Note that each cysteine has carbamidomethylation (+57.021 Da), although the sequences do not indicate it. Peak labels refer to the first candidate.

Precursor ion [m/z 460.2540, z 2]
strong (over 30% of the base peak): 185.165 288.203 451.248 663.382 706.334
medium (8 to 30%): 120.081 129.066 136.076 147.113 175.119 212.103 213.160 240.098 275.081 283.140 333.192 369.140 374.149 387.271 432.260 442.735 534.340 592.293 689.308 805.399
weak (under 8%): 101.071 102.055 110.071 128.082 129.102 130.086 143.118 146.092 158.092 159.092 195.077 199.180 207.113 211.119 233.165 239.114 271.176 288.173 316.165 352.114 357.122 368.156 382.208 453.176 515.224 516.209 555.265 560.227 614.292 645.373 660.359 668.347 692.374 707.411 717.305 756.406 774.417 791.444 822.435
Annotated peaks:
- y1, 175.119
- y2, 288.203
- y3, 387.271
- y4, 534.340
- y5, 663.382
- y6, 791.444
- y1-NH3, 158.092
- y2-NH3, 271.176
- y5-H2O, 645.373
- y6-NH3, 774.417
- b2-H2O, 239.114
- b2-NH3, 240.098
- b3-H2O, 368.156
- b3-NH3, 369.140
- b4-H2O, 515.224
- b4-NH3, 516.209
- b5-H2O, 614.292
- a1, 101.071
- p-H2O²⁺, 451.248
- imm(E), 102.055
- imm(F), 120.081
Top candidate: QQEFVLR
How sure: 0.99
Modifications: none
Calculated monoisotopic mass: 918.4923 Da
Share of listed intensity explained: 38%
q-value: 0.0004
Observed mass: 918.493 Da
Order taken from the database: none

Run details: The sample was digested using trypsin. Instrument = Orbitrap Exploris 480; fragmentation = HCD.